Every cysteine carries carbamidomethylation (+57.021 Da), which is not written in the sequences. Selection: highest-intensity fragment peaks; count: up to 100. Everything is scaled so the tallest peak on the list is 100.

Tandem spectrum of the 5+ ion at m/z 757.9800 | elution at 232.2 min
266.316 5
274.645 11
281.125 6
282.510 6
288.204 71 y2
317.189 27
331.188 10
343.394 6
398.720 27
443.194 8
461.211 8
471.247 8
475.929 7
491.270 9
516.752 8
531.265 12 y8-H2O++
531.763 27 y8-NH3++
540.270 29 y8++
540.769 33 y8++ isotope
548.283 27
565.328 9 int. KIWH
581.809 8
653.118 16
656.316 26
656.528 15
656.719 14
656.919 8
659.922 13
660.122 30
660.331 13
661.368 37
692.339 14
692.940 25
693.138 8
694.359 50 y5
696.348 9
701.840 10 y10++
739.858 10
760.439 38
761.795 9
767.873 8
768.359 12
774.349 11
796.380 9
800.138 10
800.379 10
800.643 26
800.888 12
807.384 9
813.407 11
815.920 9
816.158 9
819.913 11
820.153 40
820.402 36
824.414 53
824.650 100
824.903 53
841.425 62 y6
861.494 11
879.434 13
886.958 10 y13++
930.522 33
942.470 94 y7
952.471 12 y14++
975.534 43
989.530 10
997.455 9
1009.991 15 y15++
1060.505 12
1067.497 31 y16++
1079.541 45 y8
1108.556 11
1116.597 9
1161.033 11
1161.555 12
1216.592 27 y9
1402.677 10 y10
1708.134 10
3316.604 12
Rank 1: TLKYPIEHGIVTNWDDMEKIWHHTFYNELR
Reliability: fairly confident
Other candidates: none found
PTMs: none
Theoretical neutral mass: 3784.8460 Da
Mass error: +4.6 ppm
Share of listed intensity explained: 33%
Order not shown by the fragments: T1-W14, E18-I20, Y26-E28, L29-R30

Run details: The sample is from Homo sapiens. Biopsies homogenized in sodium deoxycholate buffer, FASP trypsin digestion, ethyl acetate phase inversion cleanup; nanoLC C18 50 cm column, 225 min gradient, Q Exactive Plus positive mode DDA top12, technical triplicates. Recorded for this sample: material: colon mucosa biopsy (sigmoid); clinical group: healthy control; method: nanoLC C18, Q Exactive Plus, positive DDA, label-free. How were the ions fragmented? By HCD.